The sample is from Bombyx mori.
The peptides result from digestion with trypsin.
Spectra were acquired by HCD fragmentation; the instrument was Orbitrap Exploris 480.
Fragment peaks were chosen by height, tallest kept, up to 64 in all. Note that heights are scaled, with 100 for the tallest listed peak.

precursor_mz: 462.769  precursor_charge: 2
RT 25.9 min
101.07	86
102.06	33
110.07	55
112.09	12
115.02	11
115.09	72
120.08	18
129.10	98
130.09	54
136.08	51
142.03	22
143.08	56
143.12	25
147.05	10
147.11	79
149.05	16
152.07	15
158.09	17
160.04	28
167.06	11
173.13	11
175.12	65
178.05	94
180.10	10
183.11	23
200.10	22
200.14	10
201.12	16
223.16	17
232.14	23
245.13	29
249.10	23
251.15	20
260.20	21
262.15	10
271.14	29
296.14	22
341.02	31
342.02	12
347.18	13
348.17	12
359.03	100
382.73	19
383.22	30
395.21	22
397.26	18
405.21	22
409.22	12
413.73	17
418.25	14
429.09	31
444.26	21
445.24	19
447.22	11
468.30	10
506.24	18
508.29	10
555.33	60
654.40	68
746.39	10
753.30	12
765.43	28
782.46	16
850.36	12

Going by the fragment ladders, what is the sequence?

The precursor ion at m/z 462.769 carries charge 2+, so its neutral mass is 923.523 Da.

y series, C-terminal end first, starting from the mass of water plus a proton (19.018):
y1 147.11: +128.09 = K
y2 260.20: +113.09 = L/I
y3 397.26: +137.06 = H
y4 468.30: +71.04 = A
y5 555.33: +87.03 = S
y6 654.40: +99.07 = V
y7 782.46: +128.06 = Q
Remaining mass between the last y ion and MH+: 142.07 = a mass that would fit A + A

With a proton (1.007) as the starting point, the b ladder from the N-terminus reads:
b2 143.08: +142.07 = a mass that would fit A + A
b3 271.14: +128.06 = Q

Putting the steps together: {142.07}QVSAHLK. This is not a full sequence. L stands for leucine or isoleucine, which have the same mass.

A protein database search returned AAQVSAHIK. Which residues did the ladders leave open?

AA weighs 142.074, for the gap of 142.07.
Total: 923.519 Da calculated, 923.523 Da from the precursor.

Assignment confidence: 99%
Matched peaks:
129.10  y1-H2O
101.07  Imm-Q
147.11  y1
115.09  a2
654.40  y6
555.33  y5
143.08  b2
110.07  Imm-H
130.09  y1-NH3
383.22  y7-NH3++
271.14  b3
765.43  y7-NH3
395.21  int VSAH
296.14  int SAH
260.20  y2
382.73  y7-H2O++
397.26  y3
782.46  y7
418.25  y8-H2O++
409.22  int SAHI
468.30  y4